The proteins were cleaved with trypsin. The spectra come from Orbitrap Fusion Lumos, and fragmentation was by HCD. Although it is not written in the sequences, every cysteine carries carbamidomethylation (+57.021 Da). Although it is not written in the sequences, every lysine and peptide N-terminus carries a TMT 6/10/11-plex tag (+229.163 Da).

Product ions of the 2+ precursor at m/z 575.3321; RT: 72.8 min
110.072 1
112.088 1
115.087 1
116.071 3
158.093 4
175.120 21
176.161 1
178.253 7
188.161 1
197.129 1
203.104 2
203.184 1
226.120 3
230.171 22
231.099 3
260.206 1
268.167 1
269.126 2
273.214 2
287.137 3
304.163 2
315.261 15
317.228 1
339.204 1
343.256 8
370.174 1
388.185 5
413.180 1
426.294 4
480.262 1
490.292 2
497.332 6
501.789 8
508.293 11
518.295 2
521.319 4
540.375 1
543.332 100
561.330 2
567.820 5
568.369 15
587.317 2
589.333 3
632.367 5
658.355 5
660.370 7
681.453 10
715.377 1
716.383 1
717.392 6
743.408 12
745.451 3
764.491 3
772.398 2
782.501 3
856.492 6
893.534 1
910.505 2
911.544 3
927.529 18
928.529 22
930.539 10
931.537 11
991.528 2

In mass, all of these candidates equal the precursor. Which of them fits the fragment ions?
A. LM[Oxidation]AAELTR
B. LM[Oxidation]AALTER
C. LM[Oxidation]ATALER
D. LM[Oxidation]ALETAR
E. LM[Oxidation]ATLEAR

Which one? B, LM[Oxidation]AALTER. b and y ions matched: 8 for A, 10 for B, 7 for C, 6 for D and 6 for E.

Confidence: very strong
Fragment annotation: 175.120 [y1] | 304.163 [y2] | 518.295 [y4] | 589.333 [y5] | 660.370 [y6] | 343.256 [b1] | 490.292 [b2] | 561.330 [b3] | 632.367 [b4] | 745.451 [b5] | 158.093 [y1-NH3] | 287.137 [y2-NH3] | 388.185 [y3-NH3] | 743.408 [y7-CH4SO] | 426.294 [b2-CH4SO] | 497.332 [b3-CH4SO] | 568.369 [b4-CH4SO] | 681.453 [b5-CH4SO] | 782.501 [b6-CH4SO] | 911.544 [b7-CH4SO] | 315.261 [a1] | 543.332 [p-CH4SO++] | 112.088 [Imm-R-NH3] | 230.171 [cleaved tag]